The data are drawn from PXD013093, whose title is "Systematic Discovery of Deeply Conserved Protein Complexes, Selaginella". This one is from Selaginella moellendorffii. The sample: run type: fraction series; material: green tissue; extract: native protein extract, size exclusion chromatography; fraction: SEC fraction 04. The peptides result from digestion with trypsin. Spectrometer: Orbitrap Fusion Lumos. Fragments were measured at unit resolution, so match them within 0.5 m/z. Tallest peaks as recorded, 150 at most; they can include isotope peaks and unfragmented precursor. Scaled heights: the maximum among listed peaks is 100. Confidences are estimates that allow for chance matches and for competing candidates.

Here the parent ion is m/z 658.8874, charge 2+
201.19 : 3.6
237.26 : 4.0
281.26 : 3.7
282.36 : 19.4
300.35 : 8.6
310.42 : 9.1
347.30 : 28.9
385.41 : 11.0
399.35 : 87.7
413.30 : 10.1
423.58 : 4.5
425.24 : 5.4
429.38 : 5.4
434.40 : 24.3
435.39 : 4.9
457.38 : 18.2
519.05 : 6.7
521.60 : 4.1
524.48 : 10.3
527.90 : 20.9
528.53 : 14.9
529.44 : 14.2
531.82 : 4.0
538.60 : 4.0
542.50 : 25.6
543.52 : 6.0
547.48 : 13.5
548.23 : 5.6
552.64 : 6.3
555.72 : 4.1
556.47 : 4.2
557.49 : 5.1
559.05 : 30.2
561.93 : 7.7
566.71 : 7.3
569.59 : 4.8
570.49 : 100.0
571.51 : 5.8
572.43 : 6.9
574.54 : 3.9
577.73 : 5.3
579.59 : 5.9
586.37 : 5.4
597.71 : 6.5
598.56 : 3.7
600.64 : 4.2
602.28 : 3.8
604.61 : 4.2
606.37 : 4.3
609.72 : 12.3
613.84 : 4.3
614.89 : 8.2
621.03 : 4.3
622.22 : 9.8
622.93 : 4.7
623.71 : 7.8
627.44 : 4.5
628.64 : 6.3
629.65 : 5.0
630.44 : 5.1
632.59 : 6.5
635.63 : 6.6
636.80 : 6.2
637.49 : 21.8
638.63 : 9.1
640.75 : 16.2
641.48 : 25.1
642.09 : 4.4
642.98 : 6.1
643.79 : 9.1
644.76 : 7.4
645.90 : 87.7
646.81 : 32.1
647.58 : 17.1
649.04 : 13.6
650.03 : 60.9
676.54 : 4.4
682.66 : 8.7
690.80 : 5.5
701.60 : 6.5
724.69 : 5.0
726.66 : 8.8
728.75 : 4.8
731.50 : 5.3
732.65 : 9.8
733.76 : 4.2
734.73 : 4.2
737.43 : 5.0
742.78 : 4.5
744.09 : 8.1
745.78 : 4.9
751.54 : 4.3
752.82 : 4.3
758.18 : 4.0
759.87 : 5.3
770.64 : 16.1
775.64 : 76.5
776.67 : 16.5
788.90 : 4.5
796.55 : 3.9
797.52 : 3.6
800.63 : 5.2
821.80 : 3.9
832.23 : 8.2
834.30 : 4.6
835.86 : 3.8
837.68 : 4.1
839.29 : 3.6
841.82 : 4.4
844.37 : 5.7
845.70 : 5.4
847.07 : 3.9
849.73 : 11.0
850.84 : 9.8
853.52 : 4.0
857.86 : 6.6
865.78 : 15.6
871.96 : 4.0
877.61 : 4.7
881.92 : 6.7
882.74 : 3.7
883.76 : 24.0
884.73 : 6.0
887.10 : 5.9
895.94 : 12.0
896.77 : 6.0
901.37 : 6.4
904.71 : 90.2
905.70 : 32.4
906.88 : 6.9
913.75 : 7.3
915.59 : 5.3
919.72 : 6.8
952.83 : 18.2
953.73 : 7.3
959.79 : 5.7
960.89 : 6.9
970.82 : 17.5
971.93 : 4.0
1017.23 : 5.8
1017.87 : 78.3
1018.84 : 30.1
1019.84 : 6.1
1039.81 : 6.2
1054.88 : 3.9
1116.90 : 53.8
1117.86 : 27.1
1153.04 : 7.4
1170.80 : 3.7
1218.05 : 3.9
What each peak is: 347.30: y3 +SLK | 434.40: y4 +S | 547.48: y5 +L | 775.64: y7 +LD | 904.71: y8 +E | 1017.87: y9 +L | 1116.90: y10 +V | 559.05: y10++ | 609.72: y11++ +T | 300.35: b3 +VTV | 413.30: b4 +L | 542.50: b5 +E | 770.64: b7 +LD | 883.76: b8 +L | 970.82: b9 +S | 1170.80: b11 +SL | 282.36: b3-H2O | 524.48: b5-H2O | 637.49: b6-H2O | 865.78: b8-H2O | 952.83: b9-H2O | 1039.81: b10-H2O | 385.41: a4 | 650.03: precursor-H2O++ | 435.39: y4 13C | 543.52: b5 13C | 638.63: b6-H2O 13C | 776.67: y7 13C | 884.73: b8 13C | 905.70: y8 13C | 953.73: b9-H2O 13C | 971.93: b9 13C | 1018.84: y9 13C | 1117.86: y10 13C
Possible sequences:
1. VTVLELDLSSLK | firm, 99%
Modifications: none | Formula: C59H105N13O20 | Calculated mass: 1315.7599 Da | Matched intensity: 44% | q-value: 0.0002 | Observed mass: 1315.760 Da